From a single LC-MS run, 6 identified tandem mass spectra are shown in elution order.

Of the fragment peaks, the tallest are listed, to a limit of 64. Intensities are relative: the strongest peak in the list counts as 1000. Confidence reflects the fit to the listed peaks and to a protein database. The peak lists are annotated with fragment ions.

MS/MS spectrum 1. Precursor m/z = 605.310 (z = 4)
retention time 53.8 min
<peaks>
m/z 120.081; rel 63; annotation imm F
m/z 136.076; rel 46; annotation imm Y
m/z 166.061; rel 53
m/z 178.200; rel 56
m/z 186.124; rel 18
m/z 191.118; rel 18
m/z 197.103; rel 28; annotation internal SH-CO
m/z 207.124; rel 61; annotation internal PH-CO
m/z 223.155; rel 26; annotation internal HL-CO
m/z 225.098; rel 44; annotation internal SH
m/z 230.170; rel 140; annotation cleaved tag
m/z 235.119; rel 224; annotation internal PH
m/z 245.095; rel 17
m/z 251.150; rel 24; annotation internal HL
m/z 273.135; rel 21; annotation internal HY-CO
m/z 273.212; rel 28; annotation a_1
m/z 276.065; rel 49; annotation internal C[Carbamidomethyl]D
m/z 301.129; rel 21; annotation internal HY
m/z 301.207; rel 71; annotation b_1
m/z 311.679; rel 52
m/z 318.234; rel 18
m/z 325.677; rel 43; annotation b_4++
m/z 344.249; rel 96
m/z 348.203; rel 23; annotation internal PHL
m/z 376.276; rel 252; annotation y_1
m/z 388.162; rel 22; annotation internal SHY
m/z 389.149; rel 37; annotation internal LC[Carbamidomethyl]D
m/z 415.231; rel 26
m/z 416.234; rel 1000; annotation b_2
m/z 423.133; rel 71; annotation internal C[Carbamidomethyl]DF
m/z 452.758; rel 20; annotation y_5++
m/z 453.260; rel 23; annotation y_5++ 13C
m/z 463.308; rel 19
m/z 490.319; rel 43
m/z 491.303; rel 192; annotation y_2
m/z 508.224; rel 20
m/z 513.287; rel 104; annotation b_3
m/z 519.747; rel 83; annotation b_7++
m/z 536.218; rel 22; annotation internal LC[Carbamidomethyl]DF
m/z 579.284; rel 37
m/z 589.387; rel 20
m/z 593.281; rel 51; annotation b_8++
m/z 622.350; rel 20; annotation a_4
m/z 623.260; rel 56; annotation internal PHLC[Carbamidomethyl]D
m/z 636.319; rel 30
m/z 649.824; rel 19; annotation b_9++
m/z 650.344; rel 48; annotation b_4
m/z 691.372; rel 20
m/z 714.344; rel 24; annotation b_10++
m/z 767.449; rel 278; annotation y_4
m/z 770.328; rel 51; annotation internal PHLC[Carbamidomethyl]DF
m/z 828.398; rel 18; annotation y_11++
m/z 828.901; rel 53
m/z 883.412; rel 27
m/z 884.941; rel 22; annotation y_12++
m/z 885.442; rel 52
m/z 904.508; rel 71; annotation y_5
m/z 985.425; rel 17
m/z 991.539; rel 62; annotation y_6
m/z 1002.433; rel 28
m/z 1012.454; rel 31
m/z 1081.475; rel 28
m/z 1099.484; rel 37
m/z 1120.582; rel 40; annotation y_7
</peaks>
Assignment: [TMT6plex]-ADPHLC[Carbamidomethyl]DFLESHYLDK[TMT6plex], probability 99%

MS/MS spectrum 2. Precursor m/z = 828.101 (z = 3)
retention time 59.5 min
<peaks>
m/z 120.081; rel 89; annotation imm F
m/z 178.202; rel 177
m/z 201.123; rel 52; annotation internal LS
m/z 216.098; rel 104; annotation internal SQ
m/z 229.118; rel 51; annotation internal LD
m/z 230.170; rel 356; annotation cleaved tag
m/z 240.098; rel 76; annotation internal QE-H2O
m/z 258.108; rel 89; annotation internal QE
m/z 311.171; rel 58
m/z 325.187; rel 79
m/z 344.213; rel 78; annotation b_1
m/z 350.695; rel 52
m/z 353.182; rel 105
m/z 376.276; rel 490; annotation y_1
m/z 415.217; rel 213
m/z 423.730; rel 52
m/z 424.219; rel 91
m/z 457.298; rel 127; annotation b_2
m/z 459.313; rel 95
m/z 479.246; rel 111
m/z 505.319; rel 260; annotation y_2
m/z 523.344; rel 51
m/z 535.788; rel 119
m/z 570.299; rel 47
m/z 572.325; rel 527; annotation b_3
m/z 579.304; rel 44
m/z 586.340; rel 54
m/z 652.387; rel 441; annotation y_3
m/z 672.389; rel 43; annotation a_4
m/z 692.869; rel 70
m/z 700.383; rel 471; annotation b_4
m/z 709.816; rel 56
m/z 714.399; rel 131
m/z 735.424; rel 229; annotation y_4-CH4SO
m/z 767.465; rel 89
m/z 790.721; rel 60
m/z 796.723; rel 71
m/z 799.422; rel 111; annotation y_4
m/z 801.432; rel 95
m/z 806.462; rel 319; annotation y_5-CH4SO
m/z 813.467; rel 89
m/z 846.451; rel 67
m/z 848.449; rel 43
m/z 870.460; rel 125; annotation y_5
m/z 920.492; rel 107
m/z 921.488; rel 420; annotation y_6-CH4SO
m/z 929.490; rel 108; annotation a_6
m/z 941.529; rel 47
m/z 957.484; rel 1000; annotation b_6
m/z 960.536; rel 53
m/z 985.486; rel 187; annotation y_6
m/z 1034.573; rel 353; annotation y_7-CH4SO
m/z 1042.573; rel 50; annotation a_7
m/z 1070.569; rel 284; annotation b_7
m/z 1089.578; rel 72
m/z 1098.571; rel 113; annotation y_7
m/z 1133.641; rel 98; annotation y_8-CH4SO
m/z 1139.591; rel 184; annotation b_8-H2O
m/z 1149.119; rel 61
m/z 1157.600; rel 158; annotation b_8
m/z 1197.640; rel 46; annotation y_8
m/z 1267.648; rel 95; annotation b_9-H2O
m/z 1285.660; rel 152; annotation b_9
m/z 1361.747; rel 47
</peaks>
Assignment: [TMT6plex]-NLDQEQLSQVLDAM[Oxidation]FEK[TMT6plex], probability 99%

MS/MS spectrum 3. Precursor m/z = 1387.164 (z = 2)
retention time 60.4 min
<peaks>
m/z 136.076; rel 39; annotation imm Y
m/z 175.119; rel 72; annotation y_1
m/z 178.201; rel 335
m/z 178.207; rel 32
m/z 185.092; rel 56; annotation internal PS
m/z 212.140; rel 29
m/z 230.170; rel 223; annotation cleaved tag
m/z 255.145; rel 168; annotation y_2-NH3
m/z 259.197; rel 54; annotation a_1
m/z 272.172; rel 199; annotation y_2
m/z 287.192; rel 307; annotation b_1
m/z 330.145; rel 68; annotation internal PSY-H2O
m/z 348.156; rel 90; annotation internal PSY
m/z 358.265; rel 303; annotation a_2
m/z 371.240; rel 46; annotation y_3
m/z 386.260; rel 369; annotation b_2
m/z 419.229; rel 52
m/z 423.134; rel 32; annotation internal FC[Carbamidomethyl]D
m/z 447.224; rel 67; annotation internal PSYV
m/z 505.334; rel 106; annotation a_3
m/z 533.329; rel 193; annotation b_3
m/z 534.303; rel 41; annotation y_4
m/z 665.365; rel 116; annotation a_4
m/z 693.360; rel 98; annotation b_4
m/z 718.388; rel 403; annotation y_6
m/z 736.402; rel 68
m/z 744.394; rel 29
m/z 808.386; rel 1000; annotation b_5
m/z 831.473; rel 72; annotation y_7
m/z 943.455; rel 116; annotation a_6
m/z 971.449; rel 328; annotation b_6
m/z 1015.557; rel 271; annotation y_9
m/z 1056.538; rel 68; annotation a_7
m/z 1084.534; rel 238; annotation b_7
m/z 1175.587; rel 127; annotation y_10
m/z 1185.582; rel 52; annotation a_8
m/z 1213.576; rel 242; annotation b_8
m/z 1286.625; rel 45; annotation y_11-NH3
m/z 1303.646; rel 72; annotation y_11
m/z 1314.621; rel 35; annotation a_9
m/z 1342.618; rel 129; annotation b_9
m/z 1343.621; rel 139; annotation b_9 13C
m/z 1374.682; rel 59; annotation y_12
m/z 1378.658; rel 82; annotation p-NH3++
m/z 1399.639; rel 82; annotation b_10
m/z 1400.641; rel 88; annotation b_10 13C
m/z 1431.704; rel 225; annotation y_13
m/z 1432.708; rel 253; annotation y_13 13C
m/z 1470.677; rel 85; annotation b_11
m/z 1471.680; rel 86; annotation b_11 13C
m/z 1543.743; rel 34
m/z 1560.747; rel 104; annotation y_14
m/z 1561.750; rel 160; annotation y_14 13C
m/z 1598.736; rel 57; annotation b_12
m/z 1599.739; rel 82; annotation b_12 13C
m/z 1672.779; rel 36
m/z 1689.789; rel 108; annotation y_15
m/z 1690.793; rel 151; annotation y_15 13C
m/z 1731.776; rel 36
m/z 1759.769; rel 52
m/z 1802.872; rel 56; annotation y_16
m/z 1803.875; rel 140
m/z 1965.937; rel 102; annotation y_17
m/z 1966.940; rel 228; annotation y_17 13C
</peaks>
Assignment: [TMT6plex]-GVFC[Carbamidomethyl]DYLEEGAQC[Carbamidomethyl]PSLPSYVPR, probability 99%

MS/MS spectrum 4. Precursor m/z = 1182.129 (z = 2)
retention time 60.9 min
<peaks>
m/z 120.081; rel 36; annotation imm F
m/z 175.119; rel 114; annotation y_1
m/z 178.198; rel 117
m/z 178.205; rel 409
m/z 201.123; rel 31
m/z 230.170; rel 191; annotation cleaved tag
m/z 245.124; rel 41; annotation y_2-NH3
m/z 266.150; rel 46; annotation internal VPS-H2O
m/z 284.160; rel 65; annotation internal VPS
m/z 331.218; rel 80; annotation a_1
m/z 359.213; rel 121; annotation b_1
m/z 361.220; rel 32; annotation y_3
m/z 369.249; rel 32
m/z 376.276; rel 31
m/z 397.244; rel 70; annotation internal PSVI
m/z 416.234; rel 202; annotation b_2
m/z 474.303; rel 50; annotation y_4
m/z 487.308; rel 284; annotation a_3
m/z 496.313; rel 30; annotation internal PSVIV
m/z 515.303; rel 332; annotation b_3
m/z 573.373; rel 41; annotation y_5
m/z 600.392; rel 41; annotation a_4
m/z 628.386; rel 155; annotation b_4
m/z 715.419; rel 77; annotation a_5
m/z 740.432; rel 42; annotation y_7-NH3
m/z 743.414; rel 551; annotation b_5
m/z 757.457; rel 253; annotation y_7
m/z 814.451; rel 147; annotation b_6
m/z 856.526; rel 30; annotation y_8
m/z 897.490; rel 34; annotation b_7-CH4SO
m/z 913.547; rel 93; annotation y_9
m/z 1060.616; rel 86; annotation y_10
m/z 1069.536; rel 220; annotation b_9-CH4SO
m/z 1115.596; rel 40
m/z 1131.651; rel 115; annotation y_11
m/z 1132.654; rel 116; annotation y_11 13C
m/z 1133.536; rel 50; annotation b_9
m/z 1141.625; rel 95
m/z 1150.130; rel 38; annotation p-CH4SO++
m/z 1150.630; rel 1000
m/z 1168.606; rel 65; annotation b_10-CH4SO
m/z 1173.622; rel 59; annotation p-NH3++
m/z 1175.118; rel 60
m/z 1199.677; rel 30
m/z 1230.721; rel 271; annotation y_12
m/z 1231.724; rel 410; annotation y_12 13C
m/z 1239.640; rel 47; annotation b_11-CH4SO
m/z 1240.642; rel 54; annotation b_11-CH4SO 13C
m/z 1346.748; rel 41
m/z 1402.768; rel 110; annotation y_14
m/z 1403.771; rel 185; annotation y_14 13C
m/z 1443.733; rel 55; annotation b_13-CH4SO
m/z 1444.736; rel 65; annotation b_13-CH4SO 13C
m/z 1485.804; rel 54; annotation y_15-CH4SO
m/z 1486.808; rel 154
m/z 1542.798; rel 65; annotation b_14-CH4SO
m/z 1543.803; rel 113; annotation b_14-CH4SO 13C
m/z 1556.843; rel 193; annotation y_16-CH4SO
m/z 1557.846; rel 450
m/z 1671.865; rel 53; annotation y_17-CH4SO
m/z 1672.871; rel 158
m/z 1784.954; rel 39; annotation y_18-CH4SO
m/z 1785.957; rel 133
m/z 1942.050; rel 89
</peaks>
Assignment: [TMT6plex]-EGVLDAM[Oxidation]GDVAFGVPSVIVSR, probability 99%

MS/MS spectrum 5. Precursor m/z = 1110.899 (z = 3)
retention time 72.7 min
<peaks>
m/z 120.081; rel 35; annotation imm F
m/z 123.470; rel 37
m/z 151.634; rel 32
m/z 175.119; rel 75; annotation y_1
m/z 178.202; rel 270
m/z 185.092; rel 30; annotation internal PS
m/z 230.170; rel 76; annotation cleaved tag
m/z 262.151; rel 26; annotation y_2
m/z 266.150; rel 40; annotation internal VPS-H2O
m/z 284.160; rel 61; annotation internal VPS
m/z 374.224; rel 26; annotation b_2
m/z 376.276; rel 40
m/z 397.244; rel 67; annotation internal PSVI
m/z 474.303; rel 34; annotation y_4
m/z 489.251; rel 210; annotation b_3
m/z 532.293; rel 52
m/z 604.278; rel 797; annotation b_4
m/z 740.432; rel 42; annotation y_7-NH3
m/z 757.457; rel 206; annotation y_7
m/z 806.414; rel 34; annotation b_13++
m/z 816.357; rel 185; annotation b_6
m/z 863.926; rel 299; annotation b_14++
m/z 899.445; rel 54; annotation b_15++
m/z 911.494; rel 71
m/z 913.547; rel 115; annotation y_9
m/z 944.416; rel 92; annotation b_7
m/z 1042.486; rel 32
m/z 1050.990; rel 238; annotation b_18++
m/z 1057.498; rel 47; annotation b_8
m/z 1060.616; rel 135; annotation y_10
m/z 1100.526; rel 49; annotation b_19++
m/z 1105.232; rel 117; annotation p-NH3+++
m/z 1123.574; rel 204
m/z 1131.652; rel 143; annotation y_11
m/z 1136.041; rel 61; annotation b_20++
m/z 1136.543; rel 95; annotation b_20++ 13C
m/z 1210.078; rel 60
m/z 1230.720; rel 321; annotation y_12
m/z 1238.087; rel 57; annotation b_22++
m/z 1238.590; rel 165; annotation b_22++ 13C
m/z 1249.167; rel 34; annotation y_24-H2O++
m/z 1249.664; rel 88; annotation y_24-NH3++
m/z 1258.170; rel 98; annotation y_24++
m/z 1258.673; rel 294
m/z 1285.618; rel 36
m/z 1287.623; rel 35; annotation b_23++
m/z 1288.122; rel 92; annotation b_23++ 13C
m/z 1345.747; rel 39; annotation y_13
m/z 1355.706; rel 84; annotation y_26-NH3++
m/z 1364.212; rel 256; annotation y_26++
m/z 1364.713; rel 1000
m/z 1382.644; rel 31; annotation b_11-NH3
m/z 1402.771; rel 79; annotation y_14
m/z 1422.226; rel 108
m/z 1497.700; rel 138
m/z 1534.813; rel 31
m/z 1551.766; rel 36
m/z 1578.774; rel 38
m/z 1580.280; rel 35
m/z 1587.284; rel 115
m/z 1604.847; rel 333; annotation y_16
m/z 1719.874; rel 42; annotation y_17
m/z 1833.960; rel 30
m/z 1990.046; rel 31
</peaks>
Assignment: [TMT6plex]-GSDDPDQIREGVLDAMGDVAFGVPSVIVSR, probability 99%

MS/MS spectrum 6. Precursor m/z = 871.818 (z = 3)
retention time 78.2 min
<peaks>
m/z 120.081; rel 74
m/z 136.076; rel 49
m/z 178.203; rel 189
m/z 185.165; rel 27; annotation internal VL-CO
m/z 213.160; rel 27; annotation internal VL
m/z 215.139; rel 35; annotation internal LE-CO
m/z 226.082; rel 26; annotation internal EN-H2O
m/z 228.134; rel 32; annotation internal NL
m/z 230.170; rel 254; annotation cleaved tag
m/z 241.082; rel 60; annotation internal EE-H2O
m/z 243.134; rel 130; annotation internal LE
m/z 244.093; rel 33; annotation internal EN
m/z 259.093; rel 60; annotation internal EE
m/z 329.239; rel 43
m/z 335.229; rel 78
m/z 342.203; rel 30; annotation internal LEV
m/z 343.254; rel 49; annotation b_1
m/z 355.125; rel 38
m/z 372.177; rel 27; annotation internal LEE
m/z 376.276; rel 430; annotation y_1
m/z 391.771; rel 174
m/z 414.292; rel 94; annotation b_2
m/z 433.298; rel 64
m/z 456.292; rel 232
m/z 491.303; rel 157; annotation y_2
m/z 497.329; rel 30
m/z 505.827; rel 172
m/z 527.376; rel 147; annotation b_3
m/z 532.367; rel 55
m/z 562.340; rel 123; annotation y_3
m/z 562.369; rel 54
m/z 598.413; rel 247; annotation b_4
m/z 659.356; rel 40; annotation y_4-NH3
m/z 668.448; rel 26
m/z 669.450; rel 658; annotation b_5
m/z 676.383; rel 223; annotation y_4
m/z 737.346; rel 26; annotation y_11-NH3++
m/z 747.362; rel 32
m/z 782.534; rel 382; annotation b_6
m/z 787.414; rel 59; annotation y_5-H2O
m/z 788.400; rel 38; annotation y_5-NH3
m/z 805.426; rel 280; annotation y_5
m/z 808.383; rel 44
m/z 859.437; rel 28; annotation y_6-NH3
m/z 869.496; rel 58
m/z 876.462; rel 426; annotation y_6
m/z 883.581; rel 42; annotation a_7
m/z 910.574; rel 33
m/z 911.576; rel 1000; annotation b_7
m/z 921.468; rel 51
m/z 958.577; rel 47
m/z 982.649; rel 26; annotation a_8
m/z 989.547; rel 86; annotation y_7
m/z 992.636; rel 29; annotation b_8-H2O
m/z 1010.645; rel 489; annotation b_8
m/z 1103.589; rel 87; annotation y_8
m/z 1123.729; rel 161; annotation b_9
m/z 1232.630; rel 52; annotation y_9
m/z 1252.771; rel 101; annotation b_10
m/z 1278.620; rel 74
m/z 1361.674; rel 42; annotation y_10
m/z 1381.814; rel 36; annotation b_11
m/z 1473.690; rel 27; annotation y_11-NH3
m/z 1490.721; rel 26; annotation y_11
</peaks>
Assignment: [TMT6plex]-IAIAALEVLEEENLAENADK[TMT6plex], probability 99%

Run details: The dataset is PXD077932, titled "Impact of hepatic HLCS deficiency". Taxon: Mus musculus. The sample: run type: fraction series; material: liver; genotype: Hlcs floxed; time: 24 h fasted; tmt mix: eGFP-injected control and iCre-injected Hlcs liver knockout; fraction: 2. Enzymatic digestion was performed using trypsin. Mass spectrometer Orbitrap Fusion Lumos, fragmentation HCD.